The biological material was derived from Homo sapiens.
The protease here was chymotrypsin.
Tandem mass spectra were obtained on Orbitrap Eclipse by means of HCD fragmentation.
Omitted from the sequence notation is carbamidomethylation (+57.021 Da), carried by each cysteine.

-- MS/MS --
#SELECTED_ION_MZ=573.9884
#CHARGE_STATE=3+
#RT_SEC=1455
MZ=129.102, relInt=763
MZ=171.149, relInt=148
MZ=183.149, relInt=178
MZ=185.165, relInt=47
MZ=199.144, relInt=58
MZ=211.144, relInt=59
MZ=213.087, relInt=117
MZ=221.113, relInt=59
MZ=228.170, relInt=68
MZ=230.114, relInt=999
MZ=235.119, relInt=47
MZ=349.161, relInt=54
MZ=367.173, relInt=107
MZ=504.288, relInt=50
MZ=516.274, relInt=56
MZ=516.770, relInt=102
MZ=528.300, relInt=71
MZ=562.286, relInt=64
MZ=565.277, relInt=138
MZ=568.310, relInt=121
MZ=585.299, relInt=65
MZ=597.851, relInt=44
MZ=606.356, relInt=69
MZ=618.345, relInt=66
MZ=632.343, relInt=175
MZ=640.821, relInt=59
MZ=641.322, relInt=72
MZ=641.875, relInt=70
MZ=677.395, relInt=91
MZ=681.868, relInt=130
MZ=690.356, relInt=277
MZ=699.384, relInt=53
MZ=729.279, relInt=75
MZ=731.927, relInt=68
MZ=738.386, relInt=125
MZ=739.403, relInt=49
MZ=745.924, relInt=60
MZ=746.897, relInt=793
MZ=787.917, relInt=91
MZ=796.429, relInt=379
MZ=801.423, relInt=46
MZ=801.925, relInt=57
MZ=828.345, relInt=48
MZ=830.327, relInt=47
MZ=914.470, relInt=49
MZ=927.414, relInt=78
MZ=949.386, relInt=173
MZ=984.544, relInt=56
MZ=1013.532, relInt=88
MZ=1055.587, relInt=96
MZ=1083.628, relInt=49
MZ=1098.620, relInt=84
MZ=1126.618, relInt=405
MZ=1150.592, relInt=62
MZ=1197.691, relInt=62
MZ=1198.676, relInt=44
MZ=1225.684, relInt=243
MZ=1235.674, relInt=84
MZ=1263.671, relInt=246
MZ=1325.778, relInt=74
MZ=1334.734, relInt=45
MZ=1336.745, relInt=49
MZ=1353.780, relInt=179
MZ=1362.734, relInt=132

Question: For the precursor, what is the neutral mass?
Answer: 1718.943 Da = 3 × (m/z − 1.00728).

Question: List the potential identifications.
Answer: KVIVTRESGLQAAHPN (prob. 99%)

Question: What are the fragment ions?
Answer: 230.114 (y2) | 367.173 (y3) | 640.821 (y12^2) | 690.356 (y13^2) | 746.897 (y14^2) | 796.429 (y15^2) | 228.170 (b2) | 606.356 (b11^2) | 641.875 (b12^2) | 1353.780 (b13) | 677.395 (b13^2) | 745.924 (b14^2) | 213.087 (y2-NH3) | 349.161 (y3-H2O) | 738.386 (y14-NH3^2) | 787.917 (y15-NH3^2) | 211.144 (b2-NH3) | 597.851 (b11-NH3^2) | 1336.745 (b13-NH3) | 568.310 (precursor-NH3^3) | 235.119 (int HP) | 641.322 (y12^2 isotope)

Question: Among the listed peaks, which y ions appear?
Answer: y2, y3, y12, y13, y14 and y15.

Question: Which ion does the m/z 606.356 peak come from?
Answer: For m/z 606.356, the assignment is b11^2: the first 11 residues (KVIVTRESGLQ), charge 2+.

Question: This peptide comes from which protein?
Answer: Tubulin--tyrosine ligase-like protein 12 (TTLL12, Q14166), residues 100 to 115.